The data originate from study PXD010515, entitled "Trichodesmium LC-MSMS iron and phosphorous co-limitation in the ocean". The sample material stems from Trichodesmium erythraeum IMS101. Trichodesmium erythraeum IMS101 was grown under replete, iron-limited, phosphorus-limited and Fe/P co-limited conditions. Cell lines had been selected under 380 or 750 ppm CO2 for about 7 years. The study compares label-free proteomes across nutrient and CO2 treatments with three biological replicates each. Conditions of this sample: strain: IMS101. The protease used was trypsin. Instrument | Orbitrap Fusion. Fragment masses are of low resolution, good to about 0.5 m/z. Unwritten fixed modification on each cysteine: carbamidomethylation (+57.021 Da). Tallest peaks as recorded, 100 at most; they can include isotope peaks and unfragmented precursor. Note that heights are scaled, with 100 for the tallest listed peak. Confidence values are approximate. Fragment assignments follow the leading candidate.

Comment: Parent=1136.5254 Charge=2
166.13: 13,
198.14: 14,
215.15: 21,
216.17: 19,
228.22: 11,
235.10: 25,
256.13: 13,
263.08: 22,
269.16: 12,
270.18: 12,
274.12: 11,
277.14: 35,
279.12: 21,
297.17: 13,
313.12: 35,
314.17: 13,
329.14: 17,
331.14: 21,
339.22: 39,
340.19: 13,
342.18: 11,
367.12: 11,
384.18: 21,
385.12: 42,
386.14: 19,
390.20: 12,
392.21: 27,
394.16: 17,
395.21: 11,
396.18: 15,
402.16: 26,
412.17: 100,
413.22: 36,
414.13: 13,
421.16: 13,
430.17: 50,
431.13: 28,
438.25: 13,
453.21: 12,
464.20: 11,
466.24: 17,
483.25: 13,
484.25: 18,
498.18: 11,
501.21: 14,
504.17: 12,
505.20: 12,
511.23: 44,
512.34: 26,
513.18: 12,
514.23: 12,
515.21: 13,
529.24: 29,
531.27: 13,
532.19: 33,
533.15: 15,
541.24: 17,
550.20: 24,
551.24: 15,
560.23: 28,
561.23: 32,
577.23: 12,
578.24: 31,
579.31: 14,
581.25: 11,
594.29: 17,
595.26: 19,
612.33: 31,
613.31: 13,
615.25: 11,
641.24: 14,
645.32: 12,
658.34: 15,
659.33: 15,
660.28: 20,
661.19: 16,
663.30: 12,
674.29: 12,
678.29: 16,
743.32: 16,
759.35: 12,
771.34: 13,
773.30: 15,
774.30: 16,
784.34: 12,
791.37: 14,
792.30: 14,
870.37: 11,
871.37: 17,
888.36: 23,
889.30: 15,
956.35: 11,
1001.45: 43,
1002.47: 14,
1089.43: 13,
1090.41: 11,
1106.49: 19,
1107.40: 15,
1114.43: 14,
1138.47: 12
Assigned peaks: y1 (166.13), y2 (279.12), y6 (771.34), y8 (956.35), b2 (215.15), b3 (329.14), b4 (430.17), b5 (529.24), b7 (791.37), b10 (1106.49), b4-H2O (412.17), b5-H2O (511.23), b6-H2O (658.34), b7-H2O (773.30), b7-NH3 (774.30), b10-NH3 (1089.43), a4 (402.16), a5 (501.21), b4-H2O iso1 (413.22), b10-NH3 iso1 (1090.41), b10 iso1 (1107.40)
Best hit: VDNTVFDSNNPLQGTDFEIF, probability 99%
Mods: none
Mass error: +1.4 ppm
Matched intensity: 27%
Backbone bonds with an ion: 10 of 19
Protein match: Hemolysin-type calcium-binding region (Tery_2710, Q111C6)
Residues whose order the peaks leave open: V1-D2, F6-D7, S8-N10, P11-L12, Q13-G14, T15-E18